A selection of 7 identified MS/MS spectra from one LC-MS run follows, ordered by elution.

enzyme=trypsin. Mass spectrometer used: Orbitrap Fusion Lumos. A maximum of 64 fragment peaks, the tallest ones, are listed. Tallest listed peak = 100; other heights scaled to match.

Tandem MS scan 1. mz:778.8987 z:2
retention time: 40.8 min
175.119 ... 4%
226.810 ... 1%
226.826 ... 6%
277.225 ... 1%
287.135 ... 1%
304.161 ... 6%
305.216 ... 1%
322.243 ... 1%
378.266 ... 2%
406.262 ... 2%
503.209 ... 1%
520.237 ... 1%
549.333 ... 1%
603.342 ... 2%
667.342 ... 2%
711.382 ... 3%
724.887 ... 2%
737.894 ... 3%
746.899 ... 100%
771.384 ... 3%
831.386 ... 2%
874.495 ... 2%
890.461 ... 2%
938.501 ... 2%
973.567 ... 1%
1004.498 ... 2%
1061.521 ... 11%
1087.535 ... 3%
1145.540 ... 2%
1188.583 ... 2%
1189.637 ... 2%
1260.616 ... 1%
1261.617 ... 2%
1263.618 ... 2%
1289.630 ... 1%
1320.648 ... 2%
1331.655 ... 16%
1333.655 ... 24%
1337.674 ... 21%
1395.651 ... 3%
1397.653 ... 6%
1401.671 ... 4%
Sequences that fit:
1) (+304.21)-TM(+15.99)NLGTVSEER | strong
Marked peaks:
175.119 ... 4% <y1>
226.810 ... 1% <n/a>
226.826 ... 6% <n/a>
277.225 ... 1% <n/a>
287.135 ... 1% <y2-NH3>
304.161 ... 6% <y2>
305.216 ... 1% <cleaved tag>
322.243 ... 1% <n/a>
378.266 ... 2% <a1>
406.262 ... 2% <b1>
503.209 ... 1% <y4-NH3>
520.237 ... 1% <y4>
549.333 ... 1% <n/a>
603.342 ... 2% <b3-CH4SO>
667.342 ... 2% <b3>
711.382 ... 3% <n/a>
724.887 ... 2% <n/a>
737.894 ... 3% <n/a>
746.899 ... 100% <p-CH4SO++>
771.384 ... 3% <n/a>
831.386 ... 2% <n/a>
874.495 ... 2% <b6-CH4SO>
890.461 ... 2% <y8>
938.501 ... 2% <b6>
973.567 ... 1% <b7-CH4SO>
1004.498 ... 2% <y9>
1061.521 ... 11% <n/a>
1087.535 ... 3% <y10-CH4SO>
1145.540 ... 2% <n/a>
1188.583 ... 2% <n/a>
1189.637 ... 2% <b9-CH4SO>
1260.616 ... 1% <n/a>
1261.617 ... 2% <n/a>
1263.618 ... 2% <n/a>
1289.630 ... 1% <n/a>
1320.648 ... 2% <n/a>
1331.655 ... 16% <n/a>
1333.655 ... 24% <n/a>
1337.674 ... 21% <n/a>
1395.651 ... 3% <n/a>
1397.653 ... 6% <n/a>
1401.671 ... 4% <n/a>

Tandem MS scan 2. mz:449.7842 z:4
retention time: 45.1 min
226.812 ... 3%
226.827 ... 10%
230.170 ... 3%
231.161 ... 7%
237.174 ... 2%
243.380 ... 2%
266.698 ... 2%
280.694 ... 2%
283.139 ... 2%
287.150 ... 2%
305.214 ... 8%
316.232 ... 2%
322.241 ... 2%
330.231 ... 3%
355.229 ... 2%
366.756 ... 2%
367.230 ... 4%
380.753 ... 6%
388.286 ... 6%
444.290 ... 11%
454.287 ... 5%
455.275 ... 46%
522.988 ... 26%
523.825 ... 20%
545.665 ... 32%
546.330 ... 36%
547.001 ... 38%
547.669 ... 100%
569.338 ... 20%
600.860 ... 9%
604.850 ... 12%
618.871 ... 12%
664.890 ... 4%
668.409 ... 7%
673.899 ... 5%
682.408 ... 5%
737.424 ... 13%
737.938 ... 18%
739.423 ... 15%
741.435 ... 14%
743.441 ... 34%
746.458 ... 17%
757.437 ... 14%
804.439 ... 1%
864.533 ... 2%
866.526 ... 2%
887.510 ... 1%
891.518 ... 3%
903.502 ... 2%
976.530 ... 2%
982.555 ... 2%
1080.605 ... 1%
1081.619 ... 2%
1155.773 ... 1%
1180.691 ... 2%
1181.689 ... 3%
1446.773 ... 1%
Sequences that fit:
1) (+304.21)-RVVTFRPGQK(+304.21) | very strong
Marked peaks:
226.812 ... 3% <n/a>
226.827 ... 10% <n/a>
230.170 ... 3% <n/a>
231.161 ... 7% <b1++>
237.174 ... 2% <n/a>
243.380 ... 2% <n/a>
266.698 ... 2% <n/a>
280.694 ... 2% <b2++>
283.139 ... 2% <n/a>
287.150 ... 2% <n/a>
305.214 ... 8% <cleaved tag>
316.232 ... 2% <n/a>
322.241 ... 2% <n/a>
330.231 ... 3% <b3++>
355.229 ... 2% <b6+++>
366.756 ... 2% <n/a>
367.230 ... 4% <y4++>
380.753 ... 6% <b4++>
388.286 ... 6% <n/a>
444.290 ... 11% <n/a>
454.287 ... 5% <b5++>
455.275 ... 46% <n/a>
522.988 ... 26% <n/a>
523.825 ... 20% <b6-NH3++>
545.665 ... 32% <n/a>
546.330 ... 36% <n/a>
547.001 ... 38% <n/a>
547.669 ... 100% <n/a>
569.338 ... 20% <y7++>
600.860 ... 9% <b8-NH3++>
604.850 ... 12% <n/a>
618.871 ... 12% <y8++>
664.890 ... 4% <b9-NH3++>
668.409 ... 7% <y9++>
673.899 ... 5% <n/a>
682.408 ... 5% <n/a>
737.424 ... 13% <n/a>
737.938 ... 18% <n/a>
739.423 ... 15% <n/a>
741.435 ... 14% <n/a>
743.441 ... 34% <n/a>
746.458 ... 17% <n/a>
757.437 ... 14% <n/a>
804.439 ... 1% <n/a>
864.533 ... 2% <n/a>
866.526 ... 2% <n/a>
887.510 ... 1% <n/a>
891.518 ... 3% <n/a>
903.502 ... 2% <n/a>
976.530 ... 2% <n/a>
982.555 ... 2% <n/a>
1080.605 ... 1% <n/a>
1081.619 ... 2% <n/a>
1155.773 ... 1% <n/a>
1180.691 ... 2% <n/a>
1181.689 ... 3% <n/a>
1446.773 ... 1% <n/a>

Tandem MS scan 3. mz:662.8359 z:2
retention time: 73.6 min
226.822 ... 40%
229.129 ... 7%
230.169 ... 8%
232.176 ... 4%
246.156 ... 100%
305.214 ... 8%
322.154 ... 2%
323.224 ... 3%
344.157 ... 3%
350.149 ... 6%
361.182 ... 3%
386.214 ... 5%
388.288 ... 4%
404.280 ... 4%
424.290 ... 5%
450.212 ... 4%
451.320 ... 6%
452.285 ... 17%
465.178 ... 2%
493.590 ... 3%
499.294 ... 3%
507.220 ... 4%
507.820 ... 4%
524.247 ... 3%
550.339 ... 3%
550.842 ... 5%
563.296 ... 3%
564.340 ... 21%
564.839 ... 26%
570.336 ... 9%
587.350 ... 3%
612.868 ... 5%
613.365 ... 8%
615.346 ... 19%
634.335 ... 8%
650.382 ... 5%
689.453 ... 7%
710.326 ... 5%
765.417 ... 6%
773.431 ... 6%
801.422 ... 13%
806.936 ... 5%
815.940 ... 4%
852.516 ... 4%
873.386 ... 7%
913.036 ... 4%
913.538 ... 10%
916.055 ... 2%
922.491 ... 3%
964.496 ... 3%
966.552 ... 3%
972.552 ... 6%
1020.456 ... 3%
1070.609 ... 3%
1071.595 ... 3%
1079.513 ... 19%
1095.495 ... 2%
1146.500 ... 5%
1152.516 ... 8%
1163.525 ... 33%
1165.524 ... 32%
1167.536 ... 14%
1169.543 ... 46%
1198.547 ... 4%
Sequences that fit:
1) (+304.21)-FYWYDAR | very strong
Marked peaks:
226.822 ... 40% <n/a>
229.129 ... 7% <y2-NH3>
230.169 ... 8% <n/a>
232.176 ... 4% <n/a>
246.156 ... 100% <y2>
305.214 ... 8% <cleaved tag>
322.154 ... 2% <n/a>
323.224 ... 3% <n/a>
344.157 ... 3% <y3-NH3>
350.149 ... 6% <n/a>
361.182 ... 3% <y3>
386.214 ... 5% <n/a>
388.288 ... 4% <n/a>
404.280 ... 4% <n/a>
424.290 ... 5% <a1>
450.212 ... 4% <n/a>
451.320 ... 6% <n/a>
452.285 ... 17% <b1>
465.178 ... 2% <int(WYD)>
493.590 ... 3% <n/a>
499.294 ... 3% <n/a>
507.220 ... 4% <y4-NH3>
507.820 ... 4% <n/a>
524.247 ... 3% <y4>
550.339 ... 3% <n/a>
550.842 ... 5% <n/a>
563.296 ... 3% <n/a>
564.340 ... 21% <n/a>
564.839 ... 26% <n/a>
570.336 ... 9% <n/a>
587.350 ... 3% <a2>
612.868 ... 5% <n/a>
613.365 ... 8% <n/a>
615.346 ... 19% <b2>
634.335 ... 8% <n/a>
650.382 ... 5% <n/a>
689.453 ... 7% <n/a>
710.326 ... 5% <y5>
765.417 ... 6% <n/a>
773.431 ... 6% <a3>
801.422 ... 13% <b3>
806.936 ... 5% <n/a>
815.940 ... 4% <n/a>
852.516 ... 4% <n/a>
873.386 ... 7% <y6>
913.036 ... 4% <n/a>
913.538 ... 10% <n/a>
916.055 ... 2% <n/a>
922.491 ... 3% <n/a>
964.496 ... 3% <b4>
966.552 ... 3% <n/a>
972.552 ... 6% <n/a>
1020.456 ... 3% <n/a>
1070.609 ... 3% <n/a>
1071.595 ... 3% <n/a>
1079.513 ... 19% <b5>
1095.495 ... 2% <n/a>
1146.500 ... 5% <n/a>
1152.516 ... 8% <n/a>
1163.525 ... 33% <n/a>
1165.524 ... 32% <n/a>
1167.536 ... 14% <n/a>
1169.543 ... 46% <n/a>
1198.547 ... 4% <n/a>

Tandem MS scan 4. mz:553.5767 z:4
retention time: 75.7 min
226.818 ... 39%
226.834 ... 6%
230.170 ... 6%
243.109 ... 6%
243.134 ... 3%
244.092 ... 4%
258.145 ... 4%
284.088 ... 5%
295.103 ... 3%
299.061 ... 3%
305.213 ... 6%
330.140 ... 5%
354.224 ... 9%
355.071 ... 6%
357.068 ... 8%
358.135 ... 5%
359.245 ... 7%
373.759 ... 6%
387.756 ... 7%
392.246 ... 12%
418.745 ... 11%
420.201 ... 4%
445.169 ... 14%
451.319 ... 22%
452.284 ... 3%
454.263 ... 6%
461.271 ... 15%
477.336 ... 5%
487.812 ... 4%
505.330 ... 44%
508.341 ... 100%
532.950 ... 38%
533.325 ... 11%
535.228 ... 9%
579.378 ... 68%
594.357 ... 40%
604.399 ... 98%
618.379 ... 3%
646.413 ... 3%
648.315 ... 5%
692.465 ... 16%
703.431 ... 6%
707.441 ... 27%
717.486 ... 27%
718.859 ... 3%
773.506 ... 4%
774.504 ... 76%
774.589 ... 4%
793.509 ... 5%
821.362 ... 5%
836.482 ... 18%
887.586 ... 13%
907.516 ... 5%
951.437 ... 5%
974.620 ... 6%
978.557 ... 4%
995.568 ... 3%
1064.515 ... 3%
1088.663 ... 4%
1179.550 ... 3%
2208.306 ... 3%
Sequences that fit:
1) (+304.21)-SLVLGISGGQDSTLAGK(+304.21) | very strong
Marked peaks:
226.818 ... 39% <n/a>
226.834 ... 6% <n/a>
230.170 ... 6% <n/a>
243.109 ... 6% <int(GGQ)>
243.134 ... 3% <n/a>
244.092 ... 4% <int(QD)>
258.145 ... 4% <int(GIS)>
284.088 ... 5% <n/a>
295.103 ... 3% <n/a>
299.061 ... 3% <n/a>
305.213 ... 6% <cleaved tag>
330.140 ... 5% <int(SGGQ)>
354.224 ... 9% <n/a>
355.071 ... 6% <n/a>
357.068 ... 8% <n/a>
358.135 ... 5% <int(GGQD)>
359.245 ... 7% <n/a>
373.759 ... 6% <n/a>
387.756 ... 7% <n/a>
392.246 ... 12% <b1>
418.745 ... 11% <n/a>
420.201 ... 4% <n/a>
445.169 ... 14% <n/a>
451.319 ... 22% <y1>
452.284 ... 3% <n/a>
454.263 ... 6% <n/a>
461.271 ... 15% <n/a>
477.336 ... 5% <a2>
487.812 ... 4% <n/a>
505.330 ... 44% <b2>
508.341 ... 100% <y2>
532.950 ... 38% <n/a>
533.325 ... 11% <n/a>
535.228 ... 9% <n/a>
579.378 ... 68% <y3>
594.357 ... 40% <n/a>
604.399 ... 98% <b3>
618.379 ... 3% <n/a>
646.413 ... 3% <n/a>
648.315 ... 5% <n/a>
692.465 ... 16% <y4>
703.431 ... 6% <n/a>
707.441 ... 27% <n/a>
717.486 ... 27% <b4>
718.859 ... 3% <n/a>
773.506 ... 4% <n/a>
774.504 ... 76% <b5>
774.589 ... 4% <n/a>
793.509 ... 5% <y5>
821.362 ... 5% <n/a>
836.482 ... 18% <n/a>
887.586 ... 13% <b6>
907.516 ... 5% <n/a>
951.437 ... 5% <n/a>
974.620 ... 6% <b7>
978.557 ... 4% <n/a>
995.568 ... 3% <y7>
1064.515 ... 3% <n/a>
1088.663 ... 4% <b9>
1179.550 ... 3% <n/a>
2208.306 ... 3% <n/a>

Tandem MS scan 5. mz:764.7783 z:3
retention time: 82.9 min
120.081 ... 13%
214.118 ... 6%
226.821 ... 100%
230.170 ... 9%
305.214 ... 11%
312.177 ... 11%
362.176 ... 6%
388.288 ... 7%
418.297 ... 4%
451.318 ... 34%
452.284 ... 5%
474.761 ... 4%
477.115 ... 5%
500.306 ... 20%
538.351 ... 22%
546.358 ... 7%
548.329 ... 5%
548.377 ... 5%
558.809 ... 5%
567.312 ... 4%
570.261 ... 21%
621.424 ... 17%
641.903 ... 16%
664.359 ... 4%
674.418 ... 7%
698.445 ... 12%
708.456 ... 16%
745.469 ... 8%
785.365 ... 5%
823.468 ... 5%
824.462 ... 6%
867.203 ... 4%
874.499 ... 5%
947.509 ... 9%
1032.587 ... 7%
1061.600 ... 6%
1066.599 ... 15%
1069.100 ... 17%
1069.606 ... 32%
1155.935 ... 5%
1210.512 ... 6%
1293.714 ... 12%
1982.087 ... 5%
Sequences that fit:
1) (+304.21)-FK(+304.21)DLGLLIVDEEHR | strong
Marked peaks:
120.081 ... 13% <imm(F)>
214.118 ... 6% <n/a>
226.821 ... 100% <n/a>
230.170 ... 9% <n/a>
305.214 ... 11% <cleaved tag>
312.177 ... 11% <y2>
362.176 ... 6% <n/a>
388.288 ... 7% <n/a>
418.297 ... 4% <n/a>
451.318 ... 34% <n/a>
452.284 ... 5% <b1>
474.761 ... 4% <n/a>
477.115 ... 5% <n/a>
500.306 ... 20% <b3++>
538.351 ... 22% <n/a>
546.358 ... 7% <n/a>
548.329 ... 5% <n/a>
548.377 ... 5% <n/a>
558.809 ... 5% <n/a>
567.312 ... 4% <n/a>
570.261 ... 21% <y4>
621.424 ... 17% <n/a>
641.903 ... 16% <b6++>
664.359 ... 4% <n/a>
674.418 ... 7% <n/a>
698.445 ... 12% <b7++>
708.456 ... 16% <n/a>
745.469 ... 8% <n/a>
785.365 ... 5% <n/a>
823.468 ... 5% <n/a>
824.462 ... 6% <n/a>
867.203 ... 4% <n/a>
874.499 ... 5% <n/a>
947.509 ... 9% <n/a>
1032.587 ... 7% <n/a>
1061.600 ... 6% <n/a>
1066.599 ... 15% <n/a>
1069.100 ... 17% <n/a>
1069.606 ... 32% <n/a>
1155.935 ... 5% <n/a>
1210.512 ... 6% <n/a>
1293.714 ... 12% <y11>
1982.087 ... 5% <n/a>

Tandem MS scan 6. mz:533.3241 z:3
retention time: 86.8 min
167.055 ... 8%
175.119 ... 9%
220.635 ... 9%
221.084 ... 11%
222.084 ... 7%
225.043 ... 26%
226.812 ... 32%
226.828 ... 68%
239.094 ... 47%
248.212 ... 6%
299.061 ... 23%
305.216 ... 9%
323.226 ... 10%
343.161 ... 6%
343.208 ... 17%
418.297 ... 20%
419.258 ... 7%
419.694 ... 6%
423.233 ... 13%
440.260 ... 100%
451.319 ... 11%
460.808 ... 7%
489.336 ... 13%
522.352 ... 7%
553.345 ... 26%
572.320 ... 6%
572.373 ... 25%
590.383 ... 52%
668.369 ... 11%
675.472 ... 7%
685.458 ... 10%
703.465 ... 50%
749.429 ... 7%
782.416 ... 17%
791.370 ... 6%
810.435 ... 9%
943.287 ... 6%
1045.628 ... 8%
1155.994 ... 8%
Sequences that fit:
1) (+304.21)-LATLLNDIPPAR | very strong
Marked peaks:
167.055 ... 8% <n/a>
175.119 ... 9% <y1>
220.635 ... 9% <y4++>
221.084 ... 11% <n/a>
222.084 ... 7% <n/a>
225.043 ... 26% <n/a>
226.812 ... 32% <n/a>
226.828 ... 68% <n/a>
239.094 ... 47% <n/a>
248.212 ... 6% <n/a>
299.061 ... 23% <n/a>
305.216 ... 9% <cleaved tag>
323.226 ... 10% <n/a>
343.161 ... 6% <int(LND)>
343.208 ... 17% <y3>
418.297 ... 20% <b1>
419.258 ... 7% <n/a>
419.694 ... 6% <n/a>
423.233 ... 13% <y4-NH3>
440.260 ... 100% <y4>
451.319 ... 11% <n/a>
460.808 ... 7% <n/a>
489.336 ... 13% <b2>
522.352 ... 7% <n/a>
553.345 ... 26% <y5>
572.320 ... 6% <n/a>
572.373 ... 25% <b3-H2O>
590.383 ... 52% <b3>
668.369 ... 11% <y6>
675.472 ... 7% <a4>
685.458 ... 10% <b4-H2O>
703.465 ... 50% <b4>
749.429 ... 7% <n/a>
782.416 ... 17% <y7>
791.370 ... 6% <n/a>
810.435 ... 9% <n/a>
943.287 ... 6% <n/a>
1045.628 ... 8% <b7>
1155.994 ... 8% <n/a>

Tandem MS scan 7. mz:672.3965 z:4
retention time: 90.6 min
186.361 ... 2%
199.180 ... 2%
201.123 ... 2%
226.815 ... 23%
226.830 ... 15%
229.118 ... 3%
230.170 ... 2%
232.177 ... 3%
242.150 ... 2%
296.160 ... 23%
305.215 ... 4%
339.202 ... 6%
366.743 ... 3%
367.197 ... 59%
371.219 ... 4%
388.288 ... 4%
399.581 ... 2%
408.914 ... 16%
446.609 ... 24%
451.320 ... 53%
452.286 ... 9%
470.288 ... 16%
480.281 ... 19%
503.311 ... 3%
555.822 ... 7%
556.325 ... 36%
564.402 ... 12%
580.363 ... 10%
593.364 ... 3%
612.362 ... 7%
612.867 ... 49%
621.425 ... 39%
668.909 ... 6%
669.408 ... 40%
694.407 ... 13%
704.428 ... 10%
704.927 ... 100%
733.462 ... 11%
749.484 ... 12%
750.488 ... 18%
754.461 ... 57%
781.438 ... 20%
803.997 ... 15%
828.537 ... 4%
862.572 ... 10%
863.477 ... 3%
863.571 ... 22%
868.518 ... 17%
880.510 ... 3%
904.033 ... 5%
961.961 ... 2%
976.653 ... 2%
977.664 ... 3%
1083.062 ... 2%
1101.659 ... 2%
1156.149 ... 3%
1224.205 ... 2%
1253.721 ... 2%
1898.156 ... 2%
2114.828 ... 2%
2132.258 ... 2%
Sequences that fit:
1) (+304.21)-MNK(+304.21)EILAVVEAVSNEK(+304.21) | very strong
Marked peaks:
186.361 ... 2% <n/a>
199.180 ... 2% <n/a>
201.123 ... 2% <int(VE-CO)>
226.815 ... 23% <n/a>
226.830 ... 15% <n/a>
229.118 ... 3% <int(VE)>
230.170 ... 2% <n/a>
232.177 ... 3% <n/a>
242.150 ... 2% <n/a>
296.160 ... 23% <n/a>
305.215 ... 4% <cleaved tag>
339.202 ... 6% <n/a>
366.743 ... 3% <n/a>
367.197 ... 59% <n/a>
371.219 ... 4% <n/a>
388.288 ... 4% <n/a>
399.581 ... 2% <n/a>
408.914 ... 16% <n/a>
446.609 ... 24% <n/a>
451.320 ... 53% <y1>
452.286 ... 9% <n/a>
470.288 ... 16% <n/a>
480.281 ... 19% <n/a>
503.311 ... 3% <n/a>
555.822 ... 7% <n/a>
556.325 ... 36% <b4++>
564.402 ... 12% <n/a>
580.363 ... 10% <y2>
593.364 ... 3% <n/a>
612.362 ... 7% <n/a>
612.867 ... 49% <b5++>
621.425 ... 39% <n/a>
668.909 ... 6% <n/a>
669.408 ... 40% <b6++>
694.407 ... 13% <y3>
704.428 ... 10% <n/a>
704.927 ... 100% <b7++>
733.462 ... 11% <n/a>
749.484 ... 12% <n/a>
750.488 ... 18% <n/a>
754.461 ... 57% <b8++>
781.438 ... 20% <y4>
803.997 ... 15% <b9++>
828.537 ... 4% <n/a>
862.572 ... 10% <n/a>
863.477 ... 3% <y5-NH3>
863.571 ... 22% <n/a>
868.518 ... 17% <b10++>
880.510 ... 3% <y5>
904.033 ... 5% <b11++>
961.961 ... 2% <n/a>
976.653 ... 2% <n/a>
977.664 ... 3% <n/a>
1083.062 ... 2% <n/a>
1101.659 ... 2% <n/a>
1156.149 ... 3% <n/a>
1224.205 ... 2% <n/a>
1253.721 ... 2% <n/a>
1898.156 ... 2% <n/a>
2114.828 ... 2% <n/a>
2132.258 ... 2% <n/a>